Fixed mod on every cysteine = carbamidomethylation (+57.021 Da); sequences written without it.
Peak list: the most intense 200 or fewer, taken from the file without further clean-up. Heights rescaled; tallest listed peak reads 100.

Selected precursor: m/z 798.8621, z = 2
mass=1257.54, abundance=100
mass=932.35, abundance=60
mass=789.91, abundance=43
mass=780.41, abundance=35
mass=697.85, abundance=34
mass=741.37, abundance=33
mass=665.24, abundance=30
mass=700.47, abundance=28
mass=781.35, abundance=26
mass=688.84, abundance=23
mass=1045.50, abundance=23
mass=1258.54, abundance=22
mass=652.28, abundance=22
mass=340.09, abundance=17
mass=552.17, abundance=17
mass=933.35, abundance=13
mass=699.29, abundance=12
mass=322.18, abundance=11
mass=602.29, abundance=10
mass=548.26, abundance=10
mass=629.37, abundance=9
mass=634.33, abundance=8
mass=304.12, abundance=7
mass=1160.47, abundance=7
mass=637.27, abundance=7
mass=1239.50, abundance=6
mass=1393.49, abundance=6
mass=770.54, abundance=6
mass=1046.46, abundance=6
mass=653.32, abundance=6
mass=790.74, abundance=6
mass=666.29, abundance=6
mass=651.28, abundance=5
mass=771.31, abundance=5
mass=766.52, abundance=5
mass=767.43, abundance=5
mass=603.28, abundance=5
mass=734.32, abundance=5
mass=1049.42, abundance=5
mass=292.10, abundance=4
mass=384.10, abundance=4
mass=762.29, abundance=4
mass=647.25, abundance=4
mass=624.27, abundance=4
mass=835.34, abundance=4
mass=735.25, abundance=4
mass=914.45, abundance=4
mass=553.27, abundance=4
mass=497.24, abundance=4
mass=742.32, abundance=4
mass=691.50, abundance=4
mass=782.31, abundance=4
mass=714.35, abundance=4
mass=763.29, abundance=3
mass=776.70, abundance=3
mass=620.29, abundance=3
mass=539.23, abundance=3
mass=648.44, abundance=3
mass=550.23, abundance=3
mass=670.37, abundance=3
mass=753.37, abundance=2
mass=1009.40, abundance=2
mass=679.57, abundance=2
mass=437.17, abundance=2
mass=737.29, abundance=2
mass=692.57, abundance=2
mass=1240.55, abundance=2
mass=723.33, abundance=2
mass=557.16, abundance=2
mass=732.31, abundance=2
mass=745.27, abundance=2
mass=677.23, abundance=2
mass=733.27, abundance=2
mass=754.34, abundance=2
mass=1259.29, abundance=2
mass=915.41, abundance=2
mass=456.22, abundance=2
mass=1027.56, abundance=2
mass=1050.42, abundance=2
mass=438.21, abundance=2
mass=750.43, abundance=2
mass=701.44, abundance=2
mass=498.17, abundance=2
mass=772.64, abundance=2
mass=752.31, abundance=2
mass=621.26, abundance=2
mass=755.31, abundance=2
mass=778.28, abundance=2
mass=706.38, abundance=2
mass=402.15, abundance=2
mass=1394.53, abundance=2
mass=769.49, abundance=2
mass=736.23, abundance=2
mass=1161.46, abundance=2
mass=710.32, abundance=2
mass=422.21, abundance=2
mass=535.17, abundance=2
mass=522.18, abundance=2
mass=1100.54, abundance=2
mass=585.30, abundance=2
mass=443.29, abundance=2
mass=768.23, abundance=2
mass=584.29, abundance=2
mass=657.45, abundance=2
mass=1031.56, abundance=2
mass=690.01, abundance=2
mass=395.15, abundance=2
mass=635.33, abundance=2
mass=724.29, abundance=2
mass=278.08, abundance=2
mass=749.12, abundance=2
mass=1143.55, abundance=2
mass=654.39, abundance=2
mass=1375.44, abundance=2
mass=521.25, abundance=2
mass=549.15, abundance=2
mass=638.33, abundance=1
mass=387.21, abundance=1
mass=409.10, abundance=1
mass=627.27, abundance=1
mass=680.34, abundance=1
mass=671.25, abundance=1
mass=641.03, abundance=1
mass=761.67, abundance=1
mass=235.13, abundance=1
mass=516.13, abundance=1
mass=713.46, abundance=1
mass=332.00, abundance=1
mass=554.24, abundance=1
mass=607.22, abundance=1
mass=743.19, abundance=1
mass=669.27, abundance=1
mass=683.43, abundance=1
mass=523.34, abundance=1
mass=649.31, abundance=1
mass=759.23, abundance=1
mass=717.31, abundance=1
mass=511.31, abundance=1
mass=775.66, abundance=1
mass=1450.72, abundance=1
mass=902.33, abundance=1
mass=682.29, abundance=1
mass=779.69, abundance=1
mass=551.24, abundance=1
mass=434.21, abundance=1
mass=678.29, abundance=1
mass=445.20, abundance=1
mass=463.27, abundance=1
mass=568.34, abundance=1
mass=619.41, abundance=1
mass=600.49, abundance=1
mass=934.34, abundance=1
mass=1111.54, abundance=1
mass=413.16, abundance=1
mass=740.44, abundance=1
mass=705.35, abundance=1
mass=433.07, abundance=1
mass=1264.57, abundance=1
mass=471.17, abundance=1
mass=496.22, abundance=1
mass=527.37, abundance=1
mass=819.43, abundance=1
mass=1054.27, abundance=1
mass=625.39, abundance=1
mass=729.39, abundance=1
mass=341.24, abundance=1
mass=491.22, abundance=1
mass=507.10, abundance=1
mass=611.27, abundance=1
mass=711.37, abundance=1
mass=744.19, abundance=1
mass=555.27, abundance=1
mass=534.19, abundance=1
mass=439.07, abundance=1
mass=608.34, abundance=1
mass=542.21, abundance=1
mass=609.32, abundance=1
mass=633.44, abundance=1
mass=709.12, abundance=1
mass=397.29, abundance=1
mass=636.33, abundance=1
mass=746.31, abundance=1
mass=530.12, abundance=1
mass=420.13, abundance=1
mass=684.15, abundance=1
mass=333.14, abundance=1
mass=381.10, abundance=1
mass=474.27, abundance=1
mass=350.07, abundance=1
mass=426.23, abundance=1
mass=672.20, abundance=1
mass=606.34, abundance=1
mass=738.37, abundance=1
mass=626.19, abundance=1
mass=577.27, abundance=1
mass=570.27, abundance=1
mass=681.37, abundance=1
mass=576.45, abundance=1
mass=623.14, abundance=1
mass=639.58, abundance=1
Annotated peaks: 548.26 (y6), 677.23 (y7), 835.34 (y9), 932.35 (y10), 1045.50 (y11), 1160.47 (y12), 1257.54 (y13), 629.37 (y13^2), 697.85 (y14^2), 741.37 (y15^2), 340.09 (b3), 437.17 (b4), 552.17 (b5), 665.24 (b6), 762.29 (b7), 1049.42 (b10), 1393.49 (b14), 914.45 (y10-H2O), 1027.56 (y11-H2O), 1239.50 (y13-H2O), 688.84 (y14-H2O^2), 322.18 (b3-H2O), 647.25 (b6-H2O), 637.27 (a6), 734.32 (a7), 789.91 (precursor-H2O^2), 549.15 (y6+i), 553.27 (b5+i), 666.29 (b6+i), 933.35 (y10+i), 1046.46 (y11+i), 1050.42 (b10+i), 1161.46 (y12+i), 1258.54 (y13+i), 1394.53 (b14+i)
Top hit: DSHPDLPGTEGGTEGK, 0.99
Mods: none
Molecular formula: C65H101N19O28
Calculated mass: 1595.7063 Da
Precursor mass error: +2.1 ppm
Share of listed intensity explained: 54%
Cleavages seen: 10 of 15
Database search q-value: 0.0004
Residues the ladder does not order: G8-T9, G11-E14, G15-K16

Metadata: Sample details: run type: standard; material: synthetic tryptic peptide pool. The spectra come from Orbitrap Fusion ETD, and fragmentation was by CID. The fragment scans are low resolution (about ±0.5 m/z). The sample consists of synthetic peptides.